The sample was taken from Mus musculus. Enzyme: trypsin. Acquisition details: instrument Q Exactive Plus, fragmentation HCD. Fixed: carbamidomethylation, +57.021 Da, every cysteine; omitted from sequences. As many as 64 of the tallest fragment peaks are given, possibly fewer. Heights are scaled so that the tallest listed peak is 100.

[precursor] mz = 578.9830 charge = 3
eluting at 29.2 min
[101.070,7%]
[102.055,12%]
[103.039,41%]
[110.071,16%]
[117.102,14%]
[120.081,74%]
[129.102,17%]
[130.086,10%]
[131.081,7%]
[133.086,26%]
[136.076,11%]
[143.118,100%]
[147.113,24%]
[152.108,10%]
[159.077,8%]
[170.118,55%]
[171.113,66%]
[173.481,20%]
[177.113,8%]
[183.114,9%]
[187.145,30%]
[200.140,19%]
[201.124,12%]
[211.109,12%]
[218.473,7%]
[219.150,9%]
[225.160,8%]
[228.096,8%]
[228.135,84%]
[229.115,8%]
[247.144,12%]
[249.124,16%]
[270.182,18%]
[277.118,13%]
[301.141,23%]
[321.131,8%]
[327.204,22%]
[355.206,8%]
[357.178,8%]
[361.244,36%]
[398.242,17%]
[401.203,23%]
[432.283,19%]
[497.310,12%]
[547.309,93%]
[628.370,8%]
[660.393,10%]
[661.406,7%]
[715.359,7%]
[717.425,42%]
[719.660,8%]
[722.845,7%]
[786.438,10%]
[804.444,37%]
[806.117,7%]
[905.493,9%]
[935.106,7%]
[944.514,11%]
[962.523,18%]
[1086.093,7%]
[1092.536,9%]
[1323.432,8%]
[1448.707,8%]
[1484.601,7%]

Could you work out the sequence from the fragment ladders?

Charge 3+ and m/z 578.9830 put the neutral mass of the precursor at 1733.927 Da.

Take water plus a proton (19.018) as the start and read the y series from the C-terminus:
y1 147.113: +128.095 = K
y? 361.244: +214.131 = maybe L/I + T; order not shown
y? 432.283: +71.039 = A
y? 547.309: +115.026 = D
y? 660.393: +113.084 = L/I
y? 717.425: +57.032 = G
y? 804.444: +87.019 = S
y? 905.493: +101.049 = T
y? 962.523: +57.030 = G
Subtract the last y ion from the whole peptide (MH+): 772.41 = residues left unassigned

b ions read from the N-terminal end; the starting point is a proton (1.007):
b2 171.113: +170.106 = maybe A + V, or G + L/I; order not shown
b3 270.182: +99.069 = V
b4 398.242: +128.060 = Q
b5 497.310: +99.068 = V

From b 497.310, y 962.523 and the neutral mass: 276.11 = maybe E + F; order not shown

These steps get as far as <gap 170.106>VQV<gap 276.11>GTSGLDA<gap 214.131>K, leaving the gaps open. Mass does not tell L from I, so L stands for either.

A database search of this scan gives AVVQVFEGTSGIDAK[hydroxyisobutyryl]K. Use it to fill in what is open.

Gap 170.106 -> AV (170.106)
Gap 276.11 -> FE (276.111)
Gap 214.131 -> K[hydroxyisobutyryl] (214.132)
The peptide's calculated mass is 1733.920 Da.

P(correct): 90%
Ions assigned: a2 at 143.118 | y4 at 547.309 | int VQ at 228.135 | Imm-F at 120.081 | b2 at 171.113 | y6 at 717.425 | y7 at 804.444 | y2 at 361.244 | y1 at 147.113 | int DAK[hydroxyisobutyryl] at 401.203 | int VVQ at 327.204 | y3 at 432.283 | int VQ-CO at 200.140 | b3 at 270.182 | y9 at 962.523 | b4 at 398.242 | y1-H2O at 129.102 | int FE-CO at 249.124 | int FE at 277.118 | Imm-E at 102.055 | int VF at 247.144 | b5 at 497.310 | y9-H2O at 944.514 | y5 at 660.393 | y1-NH3 at 130.086 | y7-H2O at 786.438 | y8 at 905.493 | int VF-CO at 219.150 | int GT at 159.077 | int GIDA at 357.178 | y13-NH3 at 1448.707 | int GT-CO at 131.081 | Imm-Q at 101.070